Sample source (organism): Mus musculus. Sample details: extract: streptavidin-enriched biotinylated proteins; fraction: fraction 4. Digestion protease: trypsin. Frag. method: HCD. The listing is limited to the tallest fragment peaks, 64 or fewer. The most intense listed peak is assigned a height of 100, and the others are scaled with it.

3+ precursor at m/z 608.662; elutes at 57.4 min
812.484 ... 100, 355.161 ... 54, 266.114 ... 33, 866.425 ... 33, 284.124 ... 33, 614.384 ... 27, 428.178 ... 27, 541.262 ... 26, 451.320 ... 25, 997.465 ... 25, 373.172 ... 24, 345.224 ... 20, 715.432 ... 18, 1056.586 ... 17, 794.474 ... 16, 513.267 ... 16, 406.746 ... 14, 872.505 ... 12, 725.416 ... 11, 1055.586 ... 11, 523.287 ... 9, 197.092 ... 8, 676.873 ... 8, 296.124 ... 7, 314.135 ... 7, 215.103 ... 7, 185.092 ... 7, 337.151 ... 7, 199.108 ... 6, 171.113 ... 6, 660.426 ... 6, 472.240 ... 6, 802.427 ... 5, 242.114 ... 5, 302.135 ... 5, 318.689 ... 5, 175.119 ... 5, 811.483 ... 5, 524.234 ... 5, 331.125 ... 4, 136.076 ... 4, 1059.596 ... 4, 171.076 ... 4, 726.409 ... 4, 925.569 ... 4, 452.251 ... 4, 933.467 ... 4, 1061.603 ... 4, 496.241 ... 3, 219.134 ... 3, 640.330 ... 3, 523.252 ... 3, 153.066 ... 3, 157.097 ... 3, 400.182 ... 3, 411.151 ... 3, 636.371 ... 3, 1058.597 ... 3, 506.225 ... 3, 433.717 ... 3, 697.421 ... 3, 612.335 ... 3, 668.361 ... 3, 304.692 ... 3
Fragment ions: 136.076 immonium Y; 157.097 PS-CO internal; 171.113 AV internal; 185.092 PS internal; 197.092 b2-H2O; 199.108 PT internal; 215.103 b2; 284.124 b3-H2O; 296.124 PSE-H2O internal; 302.135 b3; 314.135 PSE internal; 331.125 SEN internal; 355.161 b4-H2O; 373.172 b4; 406.746 y4 2+; 428.178 PSEN internal; 451.320 y1; 472.240 b5; 541.262 PSENL internal; 614.384 y2; 668.361 y9-NH3 2+; 676.873 y9 2+; 697.421 y3-H2O; 715.432 y3; 726.409 y10 2+; 794.474 y4-H2O; 812.484 y4; 925.569 y5
Matches: {"[Acetyl]-ATSAVPSENLPTYK[TMTpro]": "99%"}
Calculated monoisotopic mass: 1822.9637 Da; Bonds covered: 9 of 13; Source protein: Ras-related protein M-Ras (Mras, O08989); Organism: Mus musculus; Observed mass: 1822.964 Da; Residues whose order the peaks leave open: A1-T2, P6-N9